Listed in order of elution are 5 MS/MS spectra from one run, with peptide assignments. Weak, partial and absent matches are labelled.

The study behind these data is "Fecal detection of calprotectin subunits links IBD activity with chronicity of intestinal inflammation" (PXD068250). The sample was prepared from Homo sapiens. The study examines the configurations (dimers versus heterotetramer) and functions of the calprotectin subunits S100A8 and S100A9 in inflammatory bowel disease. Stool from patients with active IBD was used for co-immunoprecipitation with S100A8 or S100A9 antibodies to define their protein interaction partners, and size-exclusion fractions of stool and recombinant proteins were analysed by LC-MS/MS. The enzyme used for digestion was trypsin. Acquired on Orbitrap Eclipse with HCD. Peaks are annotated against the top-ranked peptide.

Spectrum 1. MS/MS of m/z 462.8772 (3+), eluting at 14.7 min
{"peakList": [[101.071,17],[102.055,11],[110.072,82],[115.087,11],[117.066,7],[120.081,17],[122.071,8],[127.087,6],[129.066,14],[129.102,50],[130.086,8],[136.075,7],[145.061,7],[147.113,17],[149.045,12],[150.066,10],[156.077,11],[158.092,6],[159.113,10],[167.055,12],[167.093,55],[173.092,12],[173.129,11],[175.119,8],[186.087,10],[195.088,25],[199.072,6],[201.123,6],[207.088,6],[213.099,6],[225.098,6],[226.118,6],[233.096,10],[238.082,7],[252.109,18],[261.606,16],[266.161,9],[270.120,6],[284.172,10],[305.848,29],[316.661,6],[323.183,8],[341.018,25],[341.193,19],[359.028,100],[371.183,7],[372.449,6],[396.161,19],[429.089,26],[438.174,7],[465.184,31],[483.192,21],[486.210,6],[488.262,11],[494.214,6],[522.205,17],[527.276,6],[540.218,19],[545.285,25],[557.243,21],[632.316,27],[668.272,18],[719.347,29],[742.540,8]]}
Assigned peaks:
* 147.113 = y1+ +K
* 284.172 = y2+ +H
* 341.193 = y3+ +G
* 488.262 = y4+ +F
* 545.285 = y5+ +G
* 632.316 = y6+ +S
* 316.661 = y6++
* 719.347 = y7+ +S
* 195.088 = b1+ +(cam)-H
* 252.109 = b2+ +G
* 396.161 = b4+ +SG
* 483.192 = b5+ +S
* 540.218 = b6+ +G
* 668.272 = b7+ +Q
* 129.102 = y1-H2O+
* 130.086 = y1-NH3+
* 266.161 = y2-H2O+
* 323.183 = y3-H2O+
* 465.184 = b5-H2O+
* 233.096 = b5-H2O++
* 522.205 = b6-H2O+
* 261.606 = b6-H2O++
* 167.093 = a1+
* 117.066 = int GS-CO
* 145.061 = int GS
* 158.092 = int GQ-CO
* 186.087 = int GQ
* 101.071 = imm(Q)
* 110.072 = imm(H)
* 120.081 = imm(F)
Proposed sequence: (cam)-HGSGSGQSSGFGHK
Est. probability: 55%
Alternatives: H(cam)GSGSGQSSGFGHK - 35%
Too few site-determining ions to place the modification firmly.
Organism: Homo sapiens

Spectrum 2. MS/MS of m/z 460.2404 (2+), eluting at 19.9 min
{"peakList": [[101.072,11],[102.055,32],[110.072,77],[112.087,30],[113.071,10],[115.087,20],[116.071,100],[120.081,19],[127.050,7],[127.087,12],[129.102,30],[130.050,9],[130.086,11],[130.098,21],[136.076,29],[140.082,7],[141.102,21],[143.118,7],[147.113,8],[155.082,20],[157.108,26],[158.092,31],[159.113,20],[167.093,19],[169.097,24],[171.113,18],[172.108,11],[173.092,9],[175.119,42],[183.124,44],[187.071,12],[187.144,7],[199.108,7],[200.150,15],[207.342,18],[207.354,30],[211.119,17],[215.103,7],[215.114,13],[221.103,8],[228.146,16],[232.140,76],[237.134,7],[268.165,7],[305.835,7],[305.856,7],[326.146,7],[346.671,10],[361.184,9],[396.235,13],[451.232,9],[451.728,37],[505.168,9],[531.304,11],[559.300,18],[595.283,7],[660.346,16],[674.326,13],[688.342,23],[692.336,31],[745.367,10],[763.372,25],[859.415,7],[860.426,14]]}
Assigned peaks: no ion series assigned
Proposed sequence: unknown

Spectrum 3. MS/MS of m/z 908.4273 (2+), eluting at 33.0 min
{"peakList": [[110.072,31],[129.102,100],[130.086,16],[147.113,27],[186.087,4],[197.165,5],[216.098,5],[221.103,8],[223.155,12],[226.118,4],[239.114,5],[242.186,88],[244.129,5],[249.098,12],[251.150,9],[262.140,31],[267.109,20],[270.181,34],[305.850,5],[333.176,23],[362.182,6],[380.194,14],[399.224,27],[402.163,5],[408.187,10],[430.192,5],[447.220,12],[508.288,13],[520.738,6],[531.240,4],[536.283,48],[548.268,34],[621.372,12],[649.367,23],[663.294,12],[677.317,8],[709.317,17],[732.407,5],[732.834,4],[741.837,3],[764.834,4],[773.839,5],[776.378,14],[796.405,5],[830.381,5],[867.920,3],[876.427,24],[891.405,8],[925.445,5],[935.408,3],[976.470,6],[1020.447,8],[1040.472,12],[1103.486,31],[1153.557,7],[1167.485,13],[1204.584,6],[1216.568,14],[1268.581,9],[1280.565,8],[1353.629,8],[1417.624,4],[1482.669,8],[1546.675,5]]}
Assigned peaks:
* 147.113 = y1+ +K
* 262.140 = y2+ +D
* 333.176 = y3+ +A
* 447.220 = y4+ +N
* 548.268 = y5+ +T
* 663.294 = y6+ +D
* 776.378 = y7+ +L
* 891.405 = y8+ +D
* 1020.447 = y9+ +E
* 1167.485 = y10+ +M(ox)
* 1280.565 = y11+ +I
* 1417.624 = y12+ +H
* 709.317 = y12++
* 1546.675 = y13+ +E
* 773.839 = y13++
* 830.381 = y14++ +I
* 270.181 = b2+ +(cam)-VI
* 399.224 = b3+ +E
* 536.283 = b4+ +H
* 649.367 = b5+ +I
* 796.405 = b6+ +M(ox)
* 925.445 = b7+ +E
* 1040.472 = b8+ +D
* 520.738 = b8++
* 1153.557 = b9+ +L
* 1268.581 = b10+ +D
* 130.086 = y1-NH3+
* 244.129 = y2-H2O+
* 430.192 = y4-NH3+
* 531.240 = y5-NH3+
* 1103.486 = y10-CH4SO+
* 1216.568 = y11-CH4SO+
* 1353.629 = y12-CH4SO+
* 677.317 = y12-CH4SO++
* 1482.669 = y13-CH4SO+
* 741.837 = y13-CH4SO++
* 764.834 = y13-H2O++
* 732.407 = b6-CH4SO+
* 976.470 = b8-CH4SO+
* 1204.584 = b10-CH4SO+
* 129.102 = a1+
* 242.186 = a2+
* 508.288 = a4+
* 621.372 = a5+
* 876.427 = precursor-CH4SO++
* 186.087 = int NA
* 216.098 = int TN
* 223.155 = int HI-CO
* 239.114 = int EH-CO
* 249.098 = int EH-H2O
* 251.150 = int HI
* 267.109 = int EH
* 362.182 = int IEH-H2O
* 380.194 = int IEH
* 402.163 = int DTNA
* 110.072 = imm(H)
Proposed sequence: (cam)-VIEHIM(ox)EDLDTNADK
Est. probability: 85%
PTMs: carbamidomethylation on the N-terminus and oxidation on M6; Chemical formula: C75H122N20O30S; Share of listed intensity explained: 95%; Cleavages seen: 14 of 14; Organism: Homo sapiens

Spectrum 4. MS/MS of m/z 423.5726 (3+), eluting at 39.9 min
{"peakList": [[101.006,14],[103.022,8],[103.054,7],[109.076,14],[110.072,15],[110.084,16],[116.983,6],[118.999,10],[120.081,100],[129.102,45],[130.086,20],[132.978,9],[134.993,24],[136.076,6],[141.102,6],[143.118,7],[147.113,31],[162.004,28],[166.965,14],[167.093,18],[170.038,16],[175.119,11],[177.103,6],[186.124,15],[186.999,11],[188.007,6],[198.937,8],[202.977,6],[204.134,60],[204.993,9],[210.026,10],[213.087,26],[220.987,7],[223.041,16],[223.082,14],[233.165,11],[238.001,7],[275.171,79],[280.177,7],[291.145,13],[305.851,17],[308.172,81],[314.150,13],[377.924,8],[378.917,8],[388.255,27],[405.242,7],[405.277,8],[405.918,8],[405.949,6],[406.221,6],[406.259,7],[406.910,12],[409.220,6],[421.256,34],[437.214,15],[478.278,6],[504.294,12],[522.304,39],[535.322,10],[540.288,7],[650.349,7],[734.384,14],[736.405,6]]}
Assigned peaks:
* 147.113 = y1+ +K
* 204.134 = y2+ +G
* 275.171 = y3+ +A
* 388.255 = y4+ +I
* 535.322 = y5+ +F
* 650.349 = y6+ +D
* 308.172 = b2+ +(cam)-IH
* 421.256 = b3+ +L
* 522.304 = b4+ +T
* 734.384 = b6+ +PD
* 129.102 = y1-H2O+
* 130.086 = y1-NH3+
* 186.124 = y2-H2O+
* 504.294 = b4-H2O+
* 143.118 = a1+
* 280.177 = a2+
* 213.087 = int PD
* 110.072 = imm(H)
* 120.081 = imm(F)
Proposed sequence: (cam)-IHLTPDFIAGK
Est. probability: 40%
Alternatives: IH(cam)LTPDFIAGK - 30%
Too few site-determining ions to place the modification firmly.

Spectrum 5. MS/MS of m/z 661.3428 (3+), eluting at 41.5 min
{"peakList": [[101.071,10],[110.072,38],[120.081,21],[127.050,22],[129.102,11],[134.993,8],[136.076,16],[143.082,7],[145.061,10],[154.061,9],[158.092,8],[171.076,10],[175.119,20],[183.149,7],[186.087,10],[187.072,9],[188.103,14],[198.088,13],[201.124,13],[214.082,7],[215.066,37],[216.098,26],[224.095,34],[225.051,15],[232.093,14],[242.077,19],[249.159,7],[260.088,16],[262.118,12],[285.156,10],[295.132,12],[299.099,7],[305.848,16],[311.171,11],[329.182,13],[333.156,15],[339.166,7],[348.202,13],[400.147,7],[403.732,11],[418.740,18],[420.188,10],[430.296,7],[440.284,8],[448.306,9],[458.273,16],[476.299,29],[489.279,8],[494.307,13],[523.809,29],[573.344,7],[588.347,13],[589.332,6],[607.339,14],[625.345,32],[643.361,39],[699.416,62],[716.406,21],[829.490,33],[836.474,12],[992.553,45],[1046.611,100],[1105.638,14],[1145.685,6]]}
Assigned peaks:
* 175.119 = y1+ +R
* 699.416 = y6+
* 836.474 = y7+ +H
* 418.740 = y7++
* 1046.611 = y9+ +PL
* 523.809 = y9++
* 1145.685 = y10+ +V
* 573.344 = y10++
* 260.088 = b2+ +(cam)-DS
* 158.092 = y1-NH3+
* 242.077 = b2-H2O+
* 299.099 = b3-H2O+
* 400.147 = b4-H2O+
* 145.061 = a1+
* 232.093 = a2+
* 285.156 = int NAV
* 333.156 = int FNA
* 348.202 = int PLH
* 420.188 = int SFNA
* 110.072 = imm(H)
* 120.081 = imm(F)
Proposed sequence: (cam)-DSGTSFNAVPLHPNTVLR
Est. probability: 35%